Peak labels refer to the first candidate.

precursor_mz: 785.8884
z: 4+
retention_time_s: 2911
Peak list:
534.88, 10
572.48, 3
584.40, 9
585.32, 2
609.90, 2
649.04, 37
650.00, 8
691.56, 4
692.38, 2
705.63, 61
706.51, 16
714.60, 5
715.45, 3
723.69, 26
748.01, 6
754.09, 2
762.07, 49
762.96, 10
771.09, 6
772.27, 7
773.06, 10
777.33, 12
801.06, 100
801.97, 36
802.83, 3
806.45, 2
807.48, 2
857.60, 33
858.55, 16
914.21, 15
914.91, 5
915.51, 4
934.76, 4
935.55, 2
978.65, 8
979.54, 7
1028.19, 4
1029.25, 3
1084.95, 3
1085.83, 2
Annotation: 801.06 = y13^2, 857.60 = y14^2, 914.21 = y15^2, 978.65 = y16^2, 1028.19 = y17^2, 771.09 = b13^2, 584.40 = b10-H2O^2, 762.07 = b13-H2O^2
Peptide matches: {"EPLPHLHFDVELLGDC(+57.02)DVIINELC(+57.02)HR": "90%"}
Mods: carbamidomethylation on C16 and carbamidomethylation on C24
Elemental formula: C138H214N38O42S2
Calculated mass: 3139.5219 Da
Precursor error: +0.8 ppm
Explained intensity: 41%
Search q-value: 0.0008
Order taken from the database: E1-D9, G14-R26

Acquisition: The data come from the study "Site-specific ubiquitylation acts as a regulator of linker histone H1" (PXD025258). Recombinant proteins (Plk-containing H1.2, Aha-ubiquitin or their click conjugates) analysed intact on an Agilent 1200 HPLC coupled to a Bruker micrOTOF II; spectra recalibrated and deconvoluted in Compass DataAnalysis. Experimental condition: method: intact protein mass, micrOTOF II ESI-TOF. The protease here was trypsin. Fragmentation | CID. Fragment tolerance: 0.5 m/z.